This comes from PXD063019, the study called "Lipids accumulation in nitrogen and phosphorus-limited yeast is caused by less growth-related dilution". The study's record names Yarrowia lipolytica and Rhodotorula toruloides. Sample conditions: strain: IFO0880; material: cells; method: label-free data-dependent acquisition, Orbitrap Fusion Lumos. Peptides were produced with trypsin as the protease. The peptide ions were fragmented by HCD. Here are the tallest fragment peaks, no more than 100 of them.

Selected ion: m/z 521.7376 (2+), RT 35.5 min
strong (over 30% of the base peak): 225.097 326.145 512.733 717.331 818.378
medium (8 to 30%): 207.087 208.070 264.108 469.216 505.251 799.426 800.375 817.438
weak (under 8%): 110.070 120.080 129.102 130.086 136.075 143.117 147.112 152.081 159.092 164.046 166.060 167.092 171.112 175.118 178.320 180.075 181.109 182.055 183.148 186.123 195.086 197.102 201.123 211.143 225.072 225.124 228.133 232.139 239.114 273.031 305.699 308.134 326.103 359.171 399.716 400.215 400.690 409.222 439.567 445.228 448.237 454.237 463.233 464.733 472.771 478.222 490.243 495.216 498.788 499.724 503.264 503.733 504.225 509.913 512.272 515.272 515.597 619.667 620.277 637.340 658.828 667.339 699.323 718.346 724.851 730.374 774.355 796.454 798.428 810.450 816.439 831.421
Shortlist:
- SHTPDGSWR (confidence 99%)
Modified residues: none
Theoretical neutral mass: 1041.4628 Da
Mass error: -2.1 ppm
Explained intensity: 69%
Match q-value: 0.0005
Order not fixed by the main ion series: G6-W8
Assignments: imm H (110.070); imm W (159.092); y1 (175.118); a2 (197.102); b2-H2O (207.087); b2 (225.097); int(HT) (239.114); b3-H2O (308.134); b3 (326.145); y6++ (359.171); y7-H2O++ (400.690); y8-H2O++ (469.216); y8++ (478.222); y4 (505.251); precursor-H2O++ (512.733); y5 (620.277); y6-H2O (699.323); y6 (717.331); y7 (818.378)